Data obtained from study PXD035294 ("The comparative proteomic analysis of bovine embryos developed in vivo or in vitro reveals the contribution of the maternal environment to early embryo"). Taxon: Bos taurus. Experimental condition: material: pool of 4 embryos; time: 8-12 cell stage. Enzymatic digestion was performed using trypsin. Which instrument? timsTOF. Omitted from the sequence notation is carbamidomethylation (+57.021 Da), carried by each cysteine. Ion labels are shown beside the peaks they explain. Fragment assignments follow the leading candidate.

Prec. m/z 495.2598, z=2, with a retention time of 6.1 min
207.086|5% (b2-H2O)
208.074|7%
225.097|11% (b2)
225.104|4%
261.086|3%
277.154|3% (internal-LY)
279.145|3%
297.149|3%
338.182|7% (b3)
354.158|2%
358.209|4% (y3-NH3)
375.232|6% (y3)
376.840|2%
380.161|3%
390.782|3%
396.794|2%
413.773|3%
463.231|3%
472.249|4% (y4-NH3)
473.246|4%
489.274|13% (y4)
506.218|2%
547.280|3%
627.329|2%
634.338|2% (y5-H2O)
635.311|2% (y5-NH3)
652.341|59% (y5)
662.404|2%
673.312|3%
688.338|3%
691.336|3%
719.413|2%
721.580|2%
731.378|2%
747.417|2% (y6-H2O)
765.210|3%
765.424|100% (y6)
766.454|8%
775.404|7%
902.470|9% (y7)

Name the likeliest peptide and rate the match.
SHLYNTVR
Chance of being right: 99%
Close rivals: -